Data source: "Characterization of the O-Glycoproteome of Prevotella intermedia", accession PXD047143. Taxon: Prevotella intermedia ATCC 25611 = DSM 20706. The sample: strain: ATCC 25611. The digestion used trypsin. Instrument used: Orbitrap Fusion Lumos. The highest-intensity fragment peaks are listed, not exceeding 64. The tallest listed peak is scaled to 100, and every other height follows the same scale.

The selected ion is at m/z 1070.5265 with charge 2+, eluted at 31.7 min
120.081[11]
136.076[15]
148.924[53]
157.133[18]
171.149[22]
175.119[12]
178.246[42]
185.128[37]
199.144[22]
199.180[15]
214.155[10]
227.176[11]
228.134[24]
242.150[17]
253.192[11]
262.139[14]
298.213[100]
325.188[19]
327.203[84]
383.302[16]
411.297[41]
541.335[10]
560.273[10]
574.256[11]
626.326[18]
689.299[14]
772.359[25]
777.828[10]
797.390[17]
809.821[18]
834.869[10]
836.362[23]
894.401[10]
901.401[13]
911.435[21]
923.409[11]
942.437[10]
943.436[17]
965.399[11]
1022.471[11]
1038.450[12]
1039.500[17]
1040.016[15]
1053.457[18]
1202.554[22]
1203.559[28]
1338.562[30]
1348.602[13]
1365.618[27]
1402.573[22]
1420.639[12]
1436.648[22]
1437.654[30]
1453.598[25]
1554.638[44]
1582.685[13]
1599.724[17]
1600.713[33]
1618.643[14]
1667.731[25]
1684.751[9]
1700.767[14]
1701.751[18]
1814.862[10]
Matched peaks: 262.139 (y2+ +DK); 626.326 (y5+ +HNI); 797.390 (y7+ +GN); 911.435 (y8+ +N); 1039.500 (y9+ +Q); 1202.554 (y10+ +Y); 1365.618 (y11+ +Y); 1436.648 (y12+ +A); 1599.724 (y13+ +Y); 1700.767 (y14+ +T); 199.144 (b2+ +VV); 327.203 (b3+ +Q); 541.335 (b5+ +LT); 894.401 (y8-NH3+); 1022.471 (y9-NH3+); 1348.602 (y11-NH3+); 1582.685 (y13-NH3+); 171.149 (a2+); 136.076 (imm. Y); 1203.559 (y10+ isotope); 1437.654 (y12+ isotope)
Possible peptides:
- VVQLTYAYYQNGNHNIDK (almost certain, 99%)
Modifications: none
Elemental formula: C96H142N26O30
Mass error: -0.0 ppm
Matched intensity: 33%
Backbone bonds with an ion: 12 of 17
Order not fixed by the main ion series: G12-N13, H14-I16, D17-K18